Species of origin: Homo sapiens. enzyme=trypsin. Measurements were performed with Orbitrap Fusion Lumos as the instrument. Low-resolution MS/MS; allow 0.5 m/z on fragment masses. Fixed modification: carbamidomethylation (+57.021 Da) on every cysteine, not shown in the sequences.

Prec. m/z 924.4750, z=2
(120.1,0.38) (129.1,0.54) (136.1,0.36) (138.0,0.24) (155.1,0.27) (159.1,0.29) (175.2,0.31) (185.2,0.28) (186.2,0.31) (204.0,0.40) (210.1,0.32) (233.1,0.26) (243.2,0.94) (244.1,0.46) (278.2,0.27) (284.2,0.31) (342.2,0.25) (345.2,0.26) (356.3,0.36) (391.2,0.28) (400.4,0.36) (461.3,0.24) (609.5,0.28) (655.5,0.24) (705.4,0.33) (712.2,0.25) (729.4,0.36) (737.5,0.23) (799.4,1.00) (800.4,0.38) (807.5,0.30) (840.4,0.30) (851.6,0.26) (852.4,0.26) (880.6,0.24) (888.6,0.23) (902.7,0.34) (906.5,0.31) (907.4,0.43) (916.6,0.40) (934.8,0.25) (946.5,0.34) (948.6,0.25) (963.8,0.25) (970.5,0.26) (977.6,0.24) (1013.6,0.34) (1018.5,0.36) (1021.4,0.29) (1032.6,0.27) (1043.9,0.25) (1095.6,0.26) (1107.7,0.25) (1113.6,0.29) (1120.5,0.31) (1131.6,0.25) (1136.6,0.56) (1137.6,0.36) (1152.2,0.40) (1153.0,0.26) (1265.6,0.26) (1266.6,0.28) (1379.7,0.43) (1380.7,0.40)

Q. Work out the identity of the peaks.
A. 175.2 (y1) | 345.2 (y3) | 807.5 (y7) | 906.5 (y8) | 1021.4 (y9) | 1136.6 (y10) | 1265.6 (y11) | 1379.7 (y12) | 243.2 (b2) | 356.3 (b3) | 712.2 (b6) | 888.6 (y8-H2O) | 136.1 (imm Y) | 1137.6 (y10 13C) | 1380.7 (y12 13C)

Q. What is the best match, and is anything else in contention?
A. LEIINEDDVEAYVGLR
Estimated confidence: 99%

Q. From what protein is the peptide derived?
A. BDNF/NT-3 growth factors receptor (NTRK2, Q16620), residues 79 to 94.

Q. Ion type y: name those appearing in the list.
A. y1, y3, y7, y8, y9, y10, y11 and y12.